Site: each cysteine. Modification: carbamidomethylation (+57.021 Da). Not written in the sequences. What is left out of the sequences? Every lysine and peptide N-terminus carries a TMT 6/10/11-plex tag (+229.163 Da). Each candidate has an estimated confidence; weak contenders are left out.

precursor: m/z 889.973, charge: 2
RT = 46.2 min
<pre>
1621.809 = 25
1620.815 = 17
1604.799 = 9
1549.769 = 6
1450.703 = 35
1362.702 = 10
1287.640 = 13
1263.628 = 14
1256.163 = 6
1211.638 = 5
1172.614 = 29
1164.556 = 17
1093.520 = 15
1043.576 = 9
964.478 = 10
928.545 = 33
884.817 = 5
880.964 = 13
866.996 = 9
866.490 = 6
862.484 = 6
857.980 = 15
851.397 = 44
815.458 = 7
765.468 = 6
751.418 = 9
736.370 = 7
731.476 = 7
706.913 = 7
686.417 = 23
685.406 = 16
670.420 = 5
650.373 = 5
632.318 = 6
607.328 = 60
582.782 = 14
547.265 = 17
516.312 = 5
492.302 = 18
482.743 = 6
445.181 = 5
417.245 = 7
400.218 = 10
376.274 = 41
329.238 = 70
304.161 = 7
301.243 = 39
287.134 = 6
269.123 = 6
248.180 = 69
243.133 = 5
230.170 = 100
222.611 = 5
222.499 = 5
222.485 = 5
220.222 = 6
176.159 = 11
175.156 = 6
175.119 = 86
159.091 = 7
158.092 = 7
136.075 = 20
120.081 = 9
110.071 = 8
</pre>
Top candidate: VYDEDIEAVVLER, probability 0.99
Matched intensity: 65%
Cleavages seen: 12 of 12
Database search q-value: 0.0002
Species: Oceanidesulfovibrio marinus
Observed mass: 1777.931 Da
Residues whose order the peaks leave open: none
Annotated peaks:
* 136.075 = immonium Y
* 158.092 = y1-NH3
* 175.119 = y1
* 230.170 = cleaved tag
* 243.133 = int IE
* 287.134 = y2-NH3
* 301.243 = a1
* 304.161 = y2
* 329.238 = b1
* 400.218 = y3-NH3
* 417.245 = y3
* 492.302 = b2
* 516.312 = y4
* 607.328 = b3
* 686.417 = y6
* 736.370 = b4
* 815.458 = y7
* 851.397 = b5
* 880.964 = parent-H2O++
* 928.545 = y8
* 964.478 = b6
* 1043.576 = y9
* 1093.520 = b7
* 1164.556 = b8
* 1172.614 = y10
* 1263.628 = b9
* 1287.640 = y11
* 1362.702 = b10
* 1450.703 = y12

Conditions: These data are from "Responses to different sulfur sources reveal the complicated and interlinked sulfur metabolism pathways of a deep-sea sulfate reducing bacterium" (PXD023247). Biological source: Oceanidesulfovibrio marinus. Sample conditions: run type: fraction series; strain: CS1; material: cells. Proteins were digested with trypsin. Acquisition: HCD on Q Exactive Plus.